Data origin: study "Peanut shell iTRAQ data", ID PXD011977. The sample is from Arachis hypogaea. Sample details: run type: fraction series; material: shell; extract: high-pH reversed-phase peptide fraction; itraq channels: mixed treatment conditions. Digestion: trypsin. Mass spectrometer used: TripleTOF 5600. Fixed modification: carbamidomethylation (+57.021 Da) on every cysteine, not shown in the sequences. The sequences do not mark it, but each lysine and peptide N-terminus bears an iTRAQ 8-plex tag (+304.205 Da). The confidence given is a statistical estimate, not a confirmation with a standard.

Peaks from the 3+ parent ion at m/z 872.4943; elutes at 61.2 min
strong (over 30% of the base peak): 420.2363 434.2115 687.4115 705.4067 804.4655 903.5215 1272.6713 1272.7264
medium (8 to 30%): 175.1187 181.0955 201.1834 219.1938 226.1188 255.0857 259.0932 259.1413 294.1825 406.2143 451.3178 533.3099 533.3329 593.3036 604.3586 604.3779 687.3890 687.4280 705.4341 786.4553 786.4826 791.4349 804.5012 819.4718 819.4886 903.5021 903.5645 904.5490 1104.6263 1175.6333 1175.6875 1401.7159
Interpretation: DLATVVPTLEPAGLDLLSSMLR [0.99]
PTMs: only the fixed ones; Theoretical neutral mass: 2614.4558 Da; Matched intensity: 38%; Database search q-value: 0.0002; Measured neutral mass: 2614.461 Da
Ions assigned: {"175.1187": "y1", "226.1188": "int PAG", "420.2363": "b1", "533.3329": "b2", "593.3036": "y5", "604.3586": "b3", "687.3890": "b4-H2O", "705.4067": "b4", "786.4553": "b5-H2O", "804.4655": "b5", "819.4718": "y7", "1175.6333": "y11", "1401.7159": "y13"}